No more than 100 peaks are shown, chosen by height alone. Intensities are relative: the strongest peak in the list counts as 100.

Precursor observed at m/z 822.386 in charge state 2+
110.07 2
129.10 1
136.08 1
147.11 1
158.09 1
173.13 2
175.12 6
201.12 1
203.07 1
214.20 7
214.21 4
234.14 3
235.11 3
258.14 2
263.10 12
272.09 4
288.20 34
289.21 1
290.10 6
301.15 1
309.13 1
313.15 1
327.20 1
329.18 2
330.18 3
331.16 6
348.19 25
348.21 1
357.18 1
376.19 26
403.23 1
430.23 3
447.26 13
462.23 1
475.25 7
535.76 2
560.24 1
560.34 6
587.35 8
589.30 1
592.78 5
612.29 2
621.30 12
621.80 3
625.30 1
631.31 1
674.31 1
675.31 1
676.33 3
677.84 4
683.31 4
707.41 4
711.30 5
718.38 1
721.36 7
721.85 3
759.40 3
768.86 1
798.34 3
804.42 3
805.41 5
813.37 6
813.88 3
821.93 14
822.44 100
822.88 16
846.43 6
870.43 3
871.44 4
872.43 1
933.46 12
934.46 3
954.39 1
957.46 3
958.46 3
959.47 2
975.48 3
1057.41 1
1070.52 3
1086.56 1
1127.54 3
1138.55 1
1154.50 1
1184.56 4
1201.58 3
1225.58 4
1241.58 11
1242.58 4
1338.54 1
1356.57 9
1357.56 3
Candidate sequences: {"SDSIGGGHSSGDALDIR": 0.99}
Modified residues: none; Monoisotopic mass: 1642.7547 Da; Observed mass: 1642.757 Da; Order not shown by the fragments: S1-D2, G11-D12, A13-L14
Peaks accounted for:
- immonium H, 110.07
- y1-NH3, 158.09
- internal SI-CO, 173.13
- y1, 175.12
- internal SI, 201.12
- b2, 203.07
- internal SIG, 258.14
- b3-H2O, 272.09
- y2, 288.20
- y2 isotope, 289.21
- b3, 290.10
- internal GGGH, 309.13
- internal GDAL, 357.18
- y3, 403.23
- y10++, 535.76
- y5, 587.35
- y12++, 592.78
- y13-H2O++, 612.29
- y13++, 621.30
- y13++ isotope, 621.80
- y14++, 677.84
- a8, 683.31
- b8, 711.30
- y15++, 721.36
- y15++ isotope, 721.85
- y7, 759.40
- b9, 798.34
- precursor-H2O++, 813.37
- precursor-H2O++ isotope, 813.88
- y8, 846.43
- y9, 933.46
- y9 isotope, 934.46
- b12, 1057.41
- y10, 1070.52
- y11, 1127.54
- y12, 1184.56
- y13, 1241.58
- y13 isotope, 1242.58
- b15-H2O, 1338.54
- b15, 1356.57
- b15 isotope, 1357.56

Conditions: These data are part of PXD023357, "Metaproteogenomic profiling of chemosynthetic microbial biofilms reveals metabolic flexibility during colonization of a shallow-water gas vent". Experimental condition: organism: microbial mat metagenome (Epsilon- and Gammaproteobacteria); material: filamentous microbial biofilm; setting: shallow-water marine gas vent, about 3 m depth; extract: total protein, Laemmli buffer and urea, in-gel trypsin digest; method: label-free nanoLC-MS/MS, C18, Q Exactive HF, data-dependent acquisition. Enzyme: trypsin.